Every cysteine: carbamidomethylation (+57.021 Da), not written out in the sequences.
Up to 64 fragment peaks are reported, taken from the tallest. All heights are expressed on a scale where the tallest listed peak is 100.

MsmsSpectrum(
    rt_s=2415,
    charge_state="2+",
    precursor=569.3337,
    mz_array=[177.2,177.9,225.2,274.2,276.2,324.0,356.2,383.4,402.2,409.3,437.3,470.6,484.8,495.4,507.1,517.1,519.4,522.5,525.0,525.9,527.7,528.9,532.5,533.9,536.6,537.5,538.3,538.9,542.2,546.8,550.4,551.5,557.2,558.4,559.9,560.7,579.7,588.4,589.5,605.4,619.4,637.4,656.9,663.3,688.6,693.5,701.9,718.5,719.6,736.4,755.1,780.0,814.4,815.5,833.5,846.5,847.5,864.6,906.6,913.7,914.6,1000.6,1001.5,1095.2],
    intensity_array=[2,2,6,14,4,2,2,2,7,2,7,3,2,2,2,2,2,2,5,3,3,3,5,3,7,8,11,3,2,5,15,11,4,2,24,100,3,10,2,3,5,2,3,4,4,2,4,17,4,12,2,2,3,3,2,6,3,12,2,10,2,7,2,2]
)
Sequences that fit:
1. HSVLISVKPSA	firm, 99%
PTMs: none
Chemical formula: C51H88N14O15
Precursor mass error: -2.2 ppm
Explained intensity: 62%
Cleavages seen: 9 of 10
Cleavage: one end was not made by the enzyme
Order not fixed by the main ion series: S10-A11
Marked peaks:
177.2: y2
225.2: b2
274.2: y3
402.2: y4
409.3: a4
437.3: b4
532.5: b5-H2O
550.4: b5
560.7: precursor-H2O++
588.4: y6
589.5: y6 isotope
619.4: b6-H2O
637.4: b6
718.5: b7-H2O
719.6: b7-H2O isotope
736.4: b7
814.4: y8
846.5: b8-H2O
864.6: b8
913.7: y9
914.6: y9 isotope
1000.6: y10
1001.5: y10 isotope

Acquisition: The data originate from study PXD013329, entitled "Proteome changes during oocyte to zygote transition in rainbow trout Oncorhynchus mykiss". The sample derives from Oncorhynchus mykiss. Conditions of this sample: material: egg; extract: 1% SDS lysate, in-gel trypsin digest. Digestion of the proteins employed trypsin. Fragment spectra were generated by CID and measured on LTQ Orbitrap Elite. Fragments were measured at unit resolution, so match them within 0.5 m/z.